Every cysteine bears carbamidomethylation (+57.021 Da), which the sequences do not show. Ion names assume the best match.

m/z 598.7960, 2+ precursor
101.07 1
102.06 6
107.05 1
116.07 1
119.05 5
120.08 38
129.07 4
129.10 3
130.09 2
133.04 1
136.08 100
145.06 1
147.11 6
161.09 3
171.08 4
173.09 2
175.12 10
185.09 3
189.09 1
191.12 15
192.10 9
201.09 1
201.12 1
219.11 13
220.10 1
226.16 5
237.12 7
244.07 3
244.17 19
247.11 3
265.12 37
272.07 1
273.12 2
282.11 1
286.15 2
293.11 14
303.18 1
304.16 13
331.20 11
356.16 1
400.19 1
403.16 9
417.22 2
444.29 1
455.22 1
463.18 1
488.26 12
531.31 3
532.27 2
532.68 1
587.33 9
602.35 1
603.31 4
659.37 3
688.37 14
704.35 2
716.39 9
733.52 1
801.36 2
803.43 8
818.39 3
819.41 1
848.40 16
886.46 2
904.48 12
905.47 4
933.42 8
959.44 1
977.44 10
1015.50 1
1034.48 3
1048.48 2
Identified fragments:
101.07  internal GA-CO
102.06  imm E
129.07  internal GA
129.10  y1-H2O
130.09  y1-NH3
136.08  imm Y
145.06  internal SG
147.11  y1
161.09  internal TS-CO
171.08  internal TS-H2O
185.09  internal SP
189.09  internal TS
201.12  internal SL
226.16  y2-H2O
244.17  y2
265.12  a2
273.12  internal SGGA
293.11  b2
331.20  y3
444.29  y4
463.18  b4-H2O
531.31  y5
602.35  y6
659.37  y7
716.39  y8
803.43  y9
886.46  y10-H2O
904.48  y10
1015.50  y11-H2O
Peptide matches:
1. YETSGGASLSPK | very high
Formula: C51H81N13O20
Calculated monoisotopic mass: 1195.5721 Da
Mass error: +4.5 ppm
Share of listed intensity explained: 53%
From protein: Lipoprotein (TPE_2505, S5ZQP3)
Position in protein: 110-121
Measured neutral mass: 1195.577 Da
Probably co-isolated: FAECTVANQR (2+, m/z 598.28): y1 175.12, b2 219.11, y2 303.18, y3 417.22, y4 488.26, y5 587.33, y6 688.37, y7 848.40, y8 977.44, y9 1048.48

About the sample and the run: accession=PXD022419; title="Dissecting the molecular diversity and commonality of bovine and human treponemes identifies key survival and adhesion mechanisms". Experimental condition: organism: Treponema pedis; material: cell pellet. The protease used was trypsin. What were the spectra measured on? Q Exactive.